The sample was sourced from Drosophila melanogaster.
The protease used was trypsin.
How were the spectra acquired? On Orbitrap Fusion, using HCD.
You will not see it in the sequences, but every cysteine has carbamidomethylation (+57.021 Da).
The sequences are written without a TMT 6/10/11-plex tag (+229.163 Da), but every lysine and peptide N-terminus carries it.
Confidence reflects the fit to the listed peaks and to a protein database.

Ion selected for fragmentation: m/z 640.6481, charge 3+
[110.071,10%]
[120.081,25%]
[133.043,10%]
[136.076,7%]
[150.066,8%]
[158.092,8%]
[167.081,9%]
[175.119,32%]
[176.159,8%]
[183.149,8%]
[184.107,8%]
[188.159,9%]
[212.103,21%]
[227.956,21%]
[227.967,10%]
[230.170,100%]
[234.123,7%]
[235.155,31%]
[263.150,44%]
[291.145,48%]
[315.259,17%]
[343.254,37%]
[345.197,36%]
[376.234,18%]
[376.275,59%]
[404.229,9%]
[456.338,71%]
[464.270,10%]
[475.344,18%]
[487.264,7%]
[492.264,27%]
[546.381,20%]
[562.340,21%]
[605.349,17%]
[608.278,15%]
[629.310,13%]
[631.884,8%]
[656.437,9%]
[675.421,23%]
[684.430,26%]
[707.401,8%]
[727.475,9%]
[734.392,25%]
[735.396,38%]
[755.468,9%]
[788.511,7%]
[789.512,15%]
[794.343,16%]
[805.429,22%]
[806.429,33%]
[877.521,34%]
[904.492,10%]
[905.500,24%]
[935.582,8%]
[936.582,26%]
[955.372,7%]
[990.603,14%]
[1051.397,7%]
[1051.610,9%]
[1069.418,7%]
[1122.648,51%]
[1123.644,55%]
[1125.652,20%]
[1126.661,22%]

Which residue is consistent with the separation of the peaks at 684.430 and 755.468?
The two peaks differ by 71.038; this matches alanine (A), residue mass 71.037.

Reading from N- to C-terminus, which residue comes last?
R = arginine.

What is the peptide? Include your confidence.
LLPMAPNCGENFGDR
How sure: secure, 99%
Next best: none

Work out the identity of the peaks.
175.119 (y1), 608.278 (y5), 794.343 (y7), 343.254 (b1), 456.338 (b2), 684.430 (b4), 755.468 (b5), 158.092 (y1-NH3), 1051.397 (y9-NH3), 315.259 (a1), 656.437 (a4), 727.475 (a5), 120.081 (Imm-F), 133.043 (Imm-C(cam)), 230.170 (whole tag)

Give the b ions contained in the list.
b1, b2, b4 and b5.